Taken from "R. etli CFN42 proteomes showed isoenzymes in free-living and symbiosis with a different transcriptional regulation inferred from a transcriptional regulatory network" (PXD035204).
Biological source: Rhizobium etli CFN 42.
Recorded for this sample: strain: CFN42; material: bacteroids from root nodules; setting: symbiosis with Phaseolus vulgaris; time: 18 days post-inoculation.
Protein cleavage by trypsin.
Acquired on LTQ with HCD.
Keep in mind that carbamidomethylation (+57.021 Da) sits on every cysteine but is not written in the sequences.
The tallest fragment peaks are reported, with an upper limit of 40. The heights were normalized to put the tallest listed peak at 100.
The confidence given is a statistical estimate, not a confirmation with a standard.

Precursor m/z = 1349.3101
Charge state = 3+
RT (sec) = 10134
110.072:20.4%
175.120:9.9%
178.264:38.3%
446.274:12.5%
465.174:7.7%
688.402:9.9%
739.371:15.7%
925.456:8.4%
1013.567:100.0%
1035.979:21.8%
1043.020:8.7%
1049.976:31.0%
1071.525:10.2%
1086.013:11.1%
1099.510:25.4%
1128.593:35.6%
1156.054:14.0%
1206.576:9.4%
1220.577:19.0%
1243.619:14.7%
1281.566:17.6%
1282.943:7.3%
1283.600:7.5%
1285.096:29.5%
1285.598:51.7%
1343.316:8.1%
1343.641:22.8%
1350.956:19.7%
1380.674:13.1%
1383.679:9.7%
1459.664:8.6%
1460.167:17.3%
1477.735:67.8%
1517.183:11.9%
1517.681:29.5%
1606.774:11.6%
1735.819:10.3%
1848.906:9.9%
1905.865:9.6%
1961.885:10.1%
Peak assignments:
m/z 175.120: y1 +R
m/z 446.274: y4 +ALS
m/z 688.402: y6 +LE
m/z 1013.567: y9 +PVE
m/z 1128.593: y10 +D
m/z 1243.619: y11 +D
m/z 1380.674: y12 +H
m/z 1477.735: y13 +P
m/z 739.371: y13²⁺
m/z 1606.774: y14 +E
m/z 1735.819: y15 +E
m/z 1848.906: y16 +L
m/z 1043.020: y18²⁺ +HV
m/z 1071.525: y19²⁺ +G
m/z 1281.566: b11
m/z 1961.885: b17
m/z 1049.976: b18²⁺ +H
m/z 1099.510: b19²⁺ +V
m/z 1156.054: b20²⁺ +L
m/z 1220.577: b21²⁺ +E
m/z 1285.096: b22²⁺ +E
m/z 1459.664: b25²⁺ +PHD
m/z 1517.183: b26²⁺ +D
m/z 1343.316: precursor-H2O³⁺
m/z 1343.641: precursor-NH3³⁺
m/z 465.174: internal PHDD
m/z 110.072: Imm-H
m/z 1285.598: b22²⁺ 13C
m/z 1460.167: b25²⁺ 13C
m/z 1517.681: b26²⁺ 13C
Best candidate: AEIDTYTSREDFYEALGHVLEEPHDDPVELEALSR
ID confidence: strong
Modified residues: none; Calculated mass: 4044.8865 Da; Intensity explained: 82%; Protein match: Lon protease (lon, Q2K9U5); Protein positions: 100-134; Taxon: Rhizobium etli; Measured neutral mass: 4044.908 Da